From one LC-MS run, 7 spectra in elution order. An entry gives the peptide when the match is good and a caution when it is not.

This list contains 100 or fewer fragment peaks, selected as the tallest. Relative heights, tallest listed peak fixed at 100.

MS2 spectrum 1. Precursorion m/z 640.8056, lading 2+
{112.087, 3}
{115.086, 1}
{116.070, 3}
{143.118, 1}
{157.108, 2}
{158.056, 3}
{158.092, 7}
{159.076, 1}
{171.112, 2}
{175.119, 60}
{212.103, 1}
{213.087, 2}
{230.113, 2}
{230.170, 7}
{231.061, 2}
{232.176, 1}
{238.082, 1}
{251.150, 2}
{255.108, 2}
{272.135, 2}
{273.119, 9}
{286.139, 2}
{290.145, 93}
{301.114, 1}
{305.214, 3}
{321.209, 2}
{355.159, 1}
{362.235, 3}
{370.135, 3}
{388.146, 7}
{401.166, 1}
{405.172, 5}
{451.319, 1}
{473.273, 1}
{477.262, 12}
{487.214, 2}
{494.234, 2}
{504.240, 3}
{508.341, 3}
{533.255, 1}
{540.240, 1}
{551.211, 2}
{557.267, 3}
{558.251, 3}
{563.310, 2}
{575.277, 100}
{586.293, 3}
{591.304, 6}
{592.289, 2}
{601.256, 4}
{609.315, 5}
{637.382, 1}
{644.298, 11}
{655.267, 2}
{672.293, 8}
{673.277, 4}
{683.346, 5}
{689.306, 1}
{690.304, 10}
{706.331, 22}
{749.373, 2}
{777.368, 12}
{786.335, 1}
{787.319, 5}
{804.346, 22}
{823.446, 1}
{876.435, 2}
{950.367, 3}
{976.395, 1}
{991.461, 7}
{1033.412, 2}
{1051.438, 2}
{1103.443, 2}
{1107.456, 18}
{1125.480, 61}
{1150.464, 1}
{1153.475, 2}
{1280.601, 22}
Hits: {"[TMTpro]-GDNN[Deamidated]AVDDR": "near certain"}
Monoisotopic mass: 1279.5965 Da
Explained intensity: 72%
Backbone bonds with an ion: 8 of 8
Source protein: Signal peptidase complex catalytic subunit SEC11A (Sec11a, Q9R0P6)
Precursor neutral mass: 1279.597 Da
Annotation: 175.119 -> y1 | 290.145 -> y2 | 405.172 -> y3 | 504.240 -> y4 | 575.277 -> y5 | 690.304 -> y6 | 804.346 -> y7 | 362.235 -> b1 | 477.262 -> b2 | 591.304 -> b3 | 706.331 -> b4 | 777.368 -> b5 | 876.435 -> b6 | 991.461 -> b7 | 157.108 -> y1-H2O | 158.092 -> y1-NH3 | 272.135 -> y2-H2O | 273.119 -> y2-NH3 | 388.146 -> y3-NH3 | 487.214 -> y4-NH3 | 557.267 -> y5-H2O | 558.251 -> y5-NH3 | 672.293 -> y6-H2O | 673.277 -> y6-NH3 | 786.335 -> y7-H2O | 787.319 -> y7-NH3 | 689.306 -> b4-NH3 | 563.310 -> a3 | 749.373 -> a5 | 1280.601 -> precursor | 143.118 -> int(AV-CO) | 171.112 -> int(AV) | 231.061 -> int(DD) | 286.139 -> int(N[Deamidated]AV) | 301.114 -> int(NN[Deamidated]A) | 401.166 -> int(N[Deamidated]AVD) | 112.087 -> R-NH3 immonium | 305.214 -> intact tag

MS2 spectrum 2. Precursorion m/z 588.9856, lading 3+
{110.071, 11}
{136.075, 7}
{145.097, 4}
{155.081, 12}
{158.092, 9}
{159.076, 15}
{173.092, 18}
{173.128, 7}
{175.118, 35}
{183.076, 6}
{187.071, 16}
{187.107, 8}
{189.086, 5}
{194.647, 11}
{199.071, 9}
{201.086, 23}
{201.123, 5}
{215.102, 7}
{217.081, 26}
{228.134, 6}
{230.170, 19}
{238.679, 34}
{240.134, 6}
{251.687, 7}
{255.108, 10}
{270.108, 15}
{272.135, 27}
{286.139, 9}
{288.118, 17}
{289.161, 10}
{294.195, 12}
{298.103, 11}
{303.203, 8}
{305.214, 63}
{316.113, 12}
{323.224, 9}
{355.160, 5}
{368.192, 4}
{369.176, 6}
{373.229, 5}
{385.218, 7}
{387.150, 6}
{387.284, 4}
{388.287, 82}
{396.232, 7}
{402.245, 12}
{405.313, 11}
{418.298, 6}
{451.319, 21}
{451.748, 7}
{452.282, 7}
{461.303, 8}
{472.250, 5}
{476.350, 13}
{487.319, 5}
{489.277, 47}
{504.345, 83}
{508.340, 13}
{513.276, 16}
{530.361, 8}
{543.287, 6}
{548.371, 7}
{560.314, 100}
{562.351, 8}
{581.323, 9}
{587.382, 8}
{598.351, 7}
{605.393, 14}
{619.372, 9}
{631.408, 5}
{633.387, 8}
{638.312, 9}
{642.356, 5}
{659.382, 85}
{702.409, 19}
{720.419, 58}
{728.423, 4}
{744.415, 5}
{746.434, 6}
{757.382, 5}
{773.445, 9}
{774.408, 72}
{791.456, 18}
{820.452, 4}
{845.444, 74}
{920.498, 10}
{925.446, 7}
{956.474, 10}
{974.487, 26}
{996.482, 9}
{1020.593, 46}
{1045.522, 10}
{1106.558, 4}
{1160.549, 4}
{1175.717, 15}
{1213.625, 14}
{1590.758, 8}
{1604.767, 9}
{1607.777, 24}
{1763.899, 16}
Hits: {"[TMTpro]-KATDAEADVASLNR": "likely", "K[TMTpro]ATDAEADVASLNR": "long shot"}
Localization is not certain.
Precursor neutral mass: 1763.935 Da
Annotation under the best match: 175.118 -> y1 | 289.161 -> y2 | 402.245 -> y3 | 489.277 -> y4 | 560.314 -> y5 | 659.382 -> y6 | 774.408 -> y7 | 845.444 -> y8 | 974.487 -> y9 | 1045.522 -> y10 | 1160.549 -> y11 | 504.345 -> b2 | 605.393 -> b3 | 303.203 -> b3++ | 720.419 -> b4 | 791.456 -> b5 | 396.232 -> b5++ | 920.498 -> b6 | 1106.558 -> b8 | 158.092 -> y1-NH3 | 272.135 -> y2-NH3 | 385.218 -> y3-NH3 | 472.250 -> y4-NH3 | 543.287 -> y5-NH3 | 642.356 -> y6-NH3 | 757.382 -> y7-NH3 | 956.474 -> y9-H2O | 487.319 -> b2-NH3 | 587.382 -> b3-H2O | 294.195 -> b3-H2O++ | 702.409 -> b4-H2O | 773.445 -> b5-H2O | 451.748 -> b6-H2O++ | 405.313 -> a1 | 476.350 -> a2 | 145.097 -> int(AT-CO) | 155.081 -> int(AT-H2O) | 159.076 -> int(AS) | 173.092 -> int(AT) | 173.128 -> int(SL-CO) | 183.076 -> int(AE-H2O) | 187.071 -> int(DA) | 187.107 -> int(DV-CO) | 189.086 -> int(TD-CO) | 199.071 -> int(TD-H2O) | 201.086 -> int(AE) | 201.123 -> int(SL) | 215.102 -> int(DV) | 217.081 -> int(TD) | 228.134 -> int(LN) | 270.108 -> int(ATD-H2O) | 286.139 -> int(ADV) | 288.118 -> int(ATD) | 298.103 -> int(DAE-H2O) | 316.113 -> int(DAE) | 387.150 -> int(DAEA) | 305.214 -> intact tag

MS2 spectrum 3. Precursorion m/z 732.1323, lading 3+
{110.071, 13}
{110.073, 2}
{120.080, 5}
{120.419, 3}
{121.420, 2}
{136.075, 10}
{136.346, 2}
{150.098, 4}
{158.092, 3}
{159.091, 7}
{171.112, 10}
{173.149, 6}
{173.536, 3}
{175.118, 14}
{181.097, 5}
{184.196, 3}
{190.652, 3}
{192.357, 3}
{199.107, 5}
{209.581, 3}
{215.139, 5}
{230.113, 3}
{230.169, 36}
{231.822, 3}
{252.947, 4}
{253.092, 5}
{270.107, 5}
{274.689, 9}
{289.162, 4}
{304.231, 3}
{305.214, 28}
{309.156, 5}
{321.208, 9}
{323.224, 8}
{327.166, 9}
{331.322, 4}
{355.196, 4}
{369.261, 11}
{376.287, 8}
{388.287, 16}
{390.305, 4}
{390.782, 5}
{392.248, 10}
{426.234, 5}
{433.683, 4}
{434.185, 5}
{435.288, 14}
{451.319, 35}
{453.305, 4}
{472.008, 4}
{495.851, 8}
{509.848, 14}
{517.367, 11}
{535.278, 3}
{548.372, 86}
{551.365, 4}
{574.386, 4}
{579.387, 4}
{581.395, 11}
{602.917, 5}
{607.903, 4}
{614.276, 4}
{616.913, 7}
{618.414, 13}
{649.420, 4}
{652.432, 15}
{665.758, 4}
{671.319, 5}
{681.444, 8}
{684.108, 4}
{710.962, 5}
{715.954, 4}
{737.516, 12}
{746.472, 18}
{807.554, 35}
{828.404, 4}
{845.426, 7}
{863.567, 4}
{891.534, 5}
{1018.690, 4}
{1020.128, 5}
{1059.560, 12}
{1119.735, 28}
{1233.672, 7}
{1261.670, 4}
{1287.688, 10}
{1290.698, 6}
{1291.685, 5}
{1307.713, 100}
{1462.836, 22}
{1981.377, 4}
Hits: {"[TMTpro]-K[TMTpro]APLTLAGSPTPK[TMTpro] with an M+1 precursor": "near certain"}
Monoisotopic mass: 2192.3714 Da
Explained intensity: 32%
Backbone bonds with an ion: 10 of 12
Source protein: Protein Wiz (Wiz, O88286)
Precursor neutral mass: 2193.375 Da (M+1 peak)
Annotation: 451.319 -> y1 | 548.372 -> y2 | 274.689 -> y2++ | 649.420 -> y3 | 746.472 -> y4 | 737.516 -> b1 | 369.261 -> b1++ | 453.305 -> b3++ | 1018.690 -> b4 | 509.848 -> b4++ | 1119.735 -> b5 | 616.913 -> b6++ | 652.432 -> b7++ | 551.365 -> b5-H2O++ | 607.903 -> b6-H2O++ | 305.214 -> intact tag

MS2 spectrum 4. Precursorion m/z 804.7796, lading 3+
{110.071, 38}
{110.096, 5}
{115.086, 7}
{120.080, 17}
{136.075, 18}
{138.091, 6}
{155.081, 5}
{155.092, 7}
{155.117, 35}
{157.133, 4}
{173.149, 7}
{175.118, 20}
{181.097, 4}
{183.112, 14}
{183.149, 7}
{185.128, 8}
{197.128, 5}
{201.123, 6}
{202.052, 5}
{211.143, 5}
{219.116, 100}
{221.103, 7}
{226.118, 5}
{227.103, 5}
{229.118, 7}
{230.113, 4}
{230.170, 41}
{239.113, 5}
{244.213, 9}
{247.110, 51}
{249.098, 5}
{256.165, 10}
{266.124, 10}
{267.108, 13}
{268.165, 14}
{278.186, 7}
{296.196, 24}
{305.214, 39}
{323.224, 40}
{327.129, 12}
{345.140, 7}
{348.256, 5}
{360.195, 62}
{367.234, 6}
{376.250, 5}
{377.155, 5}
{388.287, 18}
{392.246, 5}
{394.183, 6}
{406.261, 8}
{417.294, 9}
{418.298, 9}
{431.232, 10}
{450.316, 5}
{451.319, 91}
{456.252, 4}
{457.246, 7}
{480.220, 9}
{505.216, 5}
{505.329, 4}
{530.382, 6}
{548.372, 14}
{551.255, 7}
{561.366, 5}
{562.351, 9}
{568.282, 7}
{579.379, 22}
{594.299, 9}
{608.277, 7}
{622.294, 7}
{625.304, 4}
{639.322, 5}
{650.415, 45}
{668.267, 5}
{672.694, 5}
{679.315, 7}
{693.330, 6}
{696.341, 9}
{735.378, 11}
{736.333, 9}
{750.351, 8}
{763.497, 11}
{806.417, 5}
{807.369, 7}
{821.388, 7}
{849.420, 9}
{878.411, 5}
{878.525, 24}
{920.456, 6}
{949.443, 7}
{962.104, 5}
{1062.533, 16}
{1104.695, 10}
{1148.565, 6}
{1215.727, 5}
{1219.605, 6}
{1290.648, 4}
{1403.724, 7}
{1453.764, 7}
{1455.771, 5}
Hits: {"M[Oxidation]VLAAAGGVEHQQLLDLAQK[TMTpro]": "very likely"}
Monoisotopic mass: 2411.3167 Da
Explained intensity: 46%
Backbone bonds with an ion: 9 of 19
Source protein: Cytochrome b-c1 complex subunit 1, mitochondrial (Uqcrc1, Q9CZ13)
Precursor neutral mass: 2411.317 Da
Annotation: 451.319 -> y1 | 579.379 -> y2 | 650.415 -> y3 | 763.497 -> y4 | 878.525 -> y5 | 1104.695 -> y7 | 247.110 -> b2 | 360.195 -> b3 | 431.232 -> b4 | 561.366 -> y2-H2O | 562.351 -> y2-NH3 | 1215.727 -> y8-NH3 | 183.112 -> b2-CH4SO | 296.196 -> b3-CH4SO | 367.234 -> b4-CH4SO | 219.116 -> a2 | 256.165 -> int(LAA) | 394.183 -> int(HQQ) | 110.071 -> H immonium | 305.214 -> intact tag

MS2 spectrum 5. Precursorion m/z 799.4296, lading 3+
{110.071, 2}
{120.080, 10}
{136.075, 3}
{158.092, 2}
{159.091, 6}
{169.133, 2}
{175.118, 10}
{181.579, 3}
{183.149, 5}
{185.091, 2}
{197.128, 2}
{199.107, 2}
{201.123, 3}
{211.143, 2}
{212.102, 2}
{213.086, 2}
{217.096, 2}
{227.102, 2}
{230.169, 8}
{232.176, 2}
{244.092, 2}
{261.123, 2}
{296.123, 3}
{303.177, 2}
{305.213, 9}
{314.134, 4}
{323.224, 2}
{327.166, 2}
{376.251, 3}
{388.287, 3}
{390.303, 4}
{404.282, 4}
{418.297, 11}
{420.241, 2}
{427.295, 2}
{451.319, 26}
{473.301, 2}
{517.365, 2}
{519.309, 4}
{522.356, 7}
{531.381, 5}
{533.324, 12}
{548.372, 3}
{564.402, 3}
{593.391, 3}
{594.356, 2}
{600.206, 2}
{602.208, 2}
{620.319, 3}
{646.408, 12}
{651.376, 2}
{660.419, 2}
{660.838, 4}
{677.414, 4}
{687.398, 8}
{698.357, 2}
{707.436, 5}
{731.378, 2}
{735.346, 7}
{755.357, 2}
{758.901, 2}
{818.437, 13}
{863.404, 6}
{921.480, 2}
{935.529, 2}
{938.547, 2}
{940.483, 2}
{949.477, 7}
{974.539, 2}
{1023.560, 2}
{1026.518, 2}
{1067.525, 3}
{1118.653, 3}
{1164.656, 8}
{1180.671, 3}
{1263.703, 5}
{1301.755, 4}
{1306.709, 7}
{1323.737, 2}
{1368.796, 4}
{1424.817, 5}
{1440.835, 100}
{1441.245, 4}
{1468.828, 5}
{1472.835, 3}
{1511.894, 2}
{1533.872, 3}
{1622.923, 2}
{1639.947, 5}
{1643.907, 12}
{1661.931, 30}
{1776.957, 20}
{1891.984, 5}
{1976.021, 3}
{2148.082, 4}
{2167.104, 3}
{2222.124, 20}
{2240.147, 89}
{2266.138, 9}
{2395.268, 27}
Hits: none found
Precursor neutral mass: 2395.267 Da

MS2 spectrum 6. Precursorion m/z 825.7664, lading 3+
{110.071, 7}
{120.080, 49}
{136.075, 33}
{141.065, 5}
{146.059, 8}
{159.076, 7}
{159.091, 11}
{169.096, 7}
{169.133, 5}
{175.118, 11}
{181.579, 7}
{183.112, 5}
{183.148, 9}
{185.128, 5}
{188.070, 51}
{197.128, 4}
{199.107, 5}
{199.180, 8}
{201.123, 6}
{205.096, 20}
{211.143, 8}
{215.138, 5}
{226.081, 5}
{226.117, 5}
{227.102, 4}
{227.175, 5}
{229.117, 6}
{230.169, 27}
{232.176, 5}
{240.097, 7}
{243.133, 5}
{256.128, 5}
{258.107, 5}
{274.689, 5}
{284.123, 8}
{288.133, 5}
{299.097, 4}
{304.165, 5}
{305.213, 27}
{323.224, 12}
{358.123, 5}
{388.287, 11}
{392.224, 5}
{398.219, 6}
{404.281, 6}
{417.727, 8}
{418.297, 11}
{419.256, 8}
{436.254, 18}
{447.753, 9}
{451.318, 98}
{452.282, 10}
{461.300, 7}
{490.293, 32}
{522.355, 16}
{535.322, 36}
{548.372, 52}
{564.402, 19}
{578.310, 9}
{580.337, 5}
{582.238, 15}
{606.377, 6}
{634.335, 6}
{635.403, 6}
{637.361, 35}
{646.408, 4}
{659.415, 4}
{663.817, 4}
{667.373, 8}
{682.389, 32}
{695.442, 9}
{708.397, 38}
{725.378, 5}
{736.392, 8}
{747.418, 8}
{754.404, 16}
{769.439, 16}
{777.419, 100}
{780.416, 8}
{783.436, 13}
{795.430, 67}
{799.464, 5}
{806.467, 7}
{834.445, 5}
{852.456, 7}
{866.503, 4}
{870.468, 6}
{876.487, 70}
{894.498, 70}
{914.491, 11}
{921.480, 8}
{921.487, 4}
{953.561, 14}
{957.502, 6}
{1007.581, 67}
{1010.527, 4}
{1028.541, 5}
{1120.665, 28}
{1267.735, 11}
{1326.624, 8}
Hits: {"[TMTpro]-NAFASVILFGTNNSSSISGVW": "near certain"}
Monoisotopic mass: 2474.2766 Da
Explained intensity: 42%
Backbone bonds with an ion: 11 of 20
Source protein: Elongation factor 1-gamma (Eef1g, Q9D8N0)
Precursor neutral mass: 2474.277 Da
Annotation: 205.096 -> y1 | 304.165 -> y2 | 419.256 -> b1 | 490.293 -> b2 | 637.361 -> b3 | 708.397 -> b4 | 795.430 -> b5 | 894.498 -> b6 | 1007.581 -> b7 | 1120.665 -> b8 | 1267.735 -> b9 | 777.419 -> b5-H2O | 876.487 -> b6-H2O | 866.503 -> a6 | 120.080 -> F immonium | 159.091 -> W immonium | 305.213 -> intact tag

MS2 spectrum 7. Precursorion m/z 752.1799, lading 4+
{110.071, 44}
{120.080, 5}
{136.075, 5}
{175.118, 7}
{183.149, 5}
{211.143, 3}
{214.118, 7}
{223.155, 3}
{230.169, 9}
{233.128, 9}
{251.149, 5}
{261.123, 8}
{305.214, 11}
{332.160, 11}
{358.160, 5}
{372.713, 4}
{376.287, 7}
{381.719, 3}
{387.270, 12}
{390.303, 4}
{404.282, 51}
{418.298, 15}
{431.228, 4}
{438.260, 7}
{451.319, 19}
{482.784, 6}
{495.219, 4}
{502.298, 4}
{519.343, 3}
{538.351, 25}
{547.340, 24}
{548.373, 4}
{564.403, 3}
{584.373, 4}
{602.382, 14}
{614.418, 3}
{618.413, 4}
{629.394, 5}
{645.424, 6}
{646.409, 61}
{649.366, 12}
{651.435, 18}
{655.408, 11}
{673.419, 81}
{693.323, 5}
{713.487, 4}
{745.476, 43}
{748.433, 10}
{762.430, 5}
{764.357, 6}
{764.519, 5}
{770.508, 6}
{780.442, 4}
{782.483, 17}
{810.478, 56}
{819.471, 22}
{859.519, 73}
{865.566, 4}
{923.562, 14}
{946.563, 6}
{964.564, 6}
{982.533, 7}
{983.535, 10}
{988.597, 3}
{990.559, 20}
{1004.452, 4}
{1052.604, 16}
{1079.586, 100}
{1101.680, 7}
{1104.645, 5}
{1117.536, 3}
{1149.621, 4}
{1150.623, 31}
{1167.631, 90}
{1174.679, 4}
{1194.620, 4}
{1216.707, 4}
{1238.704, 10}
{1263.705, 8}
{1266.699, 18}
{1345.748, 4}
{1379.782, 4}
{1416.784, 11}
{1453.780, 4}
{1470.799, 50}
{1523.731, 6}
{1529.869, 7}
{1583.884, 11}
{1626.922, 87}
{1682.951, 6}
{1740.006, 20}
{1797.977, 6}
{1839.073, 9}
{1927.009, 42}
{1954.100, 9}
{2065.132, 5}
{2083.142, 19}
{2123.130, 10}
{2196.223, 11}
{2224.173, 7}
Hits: {"[TMTpro]-VPTAHLEDVLPLAEDITTILSK[TMTpro] and a sodium ion in place of a proton (+21.982 Da), position not fixed by the fragments": "very likely"}
Source protein: Vitamin D-binding protein (GC, Q3MHN5)
Precursor neutral mass: 3004.690 Da
Annotation: 451.319 -> y1 | 538.351 -> y2 | 651.435 -> y3 | 764.519 -> y4 | 865.566 -> y5 | 1216.707 -> y8 | 1345.748 -> y9 | 1416.784 -> y10 | 1529.869 -> y11 | 1626.922 -> y12 | 1740.006 -> y13 | 1839.073 -> y14 | 1954.100 -> y15 | 2083.142 -> y16 | 2196.223 -> y17 | 404.282 -> b1 | 602.382 -> b3 | 673.419 -> b4 | 810.478 -> b5 | 923.562 -> b6 | 1052.604 -> b7 | 1167.631 -> b8 | 1266.699 -> b9 | 1379.782 -> b10 | 1927.009 -> b15 | 2065.132 -> y16-H2O | 584.373 -> b3-H2O | 655.408 -> b4-H2O | 1149.621 -> b8-H2O | 2123.130 -> b17-H2O | 2224.173 -> b18-H2O | 376.287 -> a1 | 645.424 -> a4 | 782.483 -> a5 | 1238.704 -> a9 | 183.149 -> int(LP-CO) | 211.143 -> int(LP) | 223.155 -> int(HL-CO) | 251.149 -> int(HL) | 358.160 -> int(LED) | 495.219 -> int(HLED) | 110.071 -> H immonium | 305.214 -> intact tag

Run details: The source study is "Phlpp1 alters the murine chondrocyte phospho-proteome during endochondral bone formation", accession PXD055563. The sample analysed here came from Mus musculus. The sample: material: chondrocytes; extract: total protein (unenriched); fraction: 11. Peptides were produced with trypsin as the protease. What were the spectra measured on? Orbitrap Fusion Lumos.